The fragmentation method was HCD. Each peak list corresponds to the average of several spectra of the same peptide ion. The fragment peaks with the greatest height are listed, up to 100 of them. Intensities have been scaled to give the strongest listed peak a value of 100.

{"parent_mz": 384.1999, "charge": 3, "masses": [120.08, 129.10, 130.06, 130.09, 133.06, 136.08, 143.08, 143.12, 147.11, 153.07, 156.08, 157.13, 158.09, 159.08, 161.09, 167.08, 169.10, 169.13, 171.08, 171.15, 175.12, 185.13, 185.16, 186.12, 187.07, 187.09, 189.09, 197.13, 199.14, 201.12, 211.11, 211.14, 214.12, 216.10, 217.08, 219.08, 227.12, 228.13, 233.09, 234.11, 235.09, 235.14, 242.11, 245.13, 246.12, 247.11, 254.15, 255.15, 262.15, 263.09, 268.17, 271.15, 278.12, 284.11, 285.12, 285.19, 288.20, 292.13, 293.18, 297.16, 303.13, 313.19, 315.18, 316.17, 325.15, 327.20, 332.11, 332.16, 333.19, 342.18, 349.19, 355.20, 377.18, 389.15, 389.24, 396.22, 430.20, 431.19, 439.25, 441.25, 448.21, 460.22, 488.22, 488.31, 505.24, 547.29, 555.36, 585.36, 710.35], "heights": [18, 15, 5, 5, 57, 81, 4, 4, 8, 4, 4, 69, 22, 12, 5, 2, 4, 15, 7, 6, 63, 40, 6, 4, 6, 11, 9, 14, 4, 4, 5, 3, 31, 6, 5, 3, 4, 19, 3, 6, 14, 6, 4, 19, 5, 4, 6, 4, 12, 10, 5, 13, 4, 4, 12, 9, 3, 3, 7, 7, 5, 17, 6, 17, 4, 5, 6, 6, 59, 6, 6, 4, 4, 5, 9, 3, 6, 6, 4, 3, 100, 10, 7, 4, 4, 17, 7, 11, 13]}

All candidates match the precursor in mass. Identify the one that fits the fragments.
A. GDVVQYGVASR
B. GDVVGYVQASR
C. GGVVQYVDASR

Answer: C
How many b and y ions does each candidate match? 4 for A, 4 for B and 9 for C.

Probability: 0.99
Matched peaks:
ion	m/z
imm Y	136.08
y1-17	158.09
internal-AS	159.08
internal-VV-28	171.15
y1	175.12
a3	186.12
internal-DA	187.07
internal-VV	199.14
b3	214.12
y4-17(2+)	216.10
internal-VQ	228.13
y2-17	245.13
y2-17 M+1	246.12
y2	262.15
a4	285.19
internal-QY	292.13
b4	313.19
y3-18	315.18
internal-VVQ	327.20
y3	333.19
y4-18	430.20
y4-17	431.19
b5	441.25
y4	448.21
y5	547.29
y6	710.35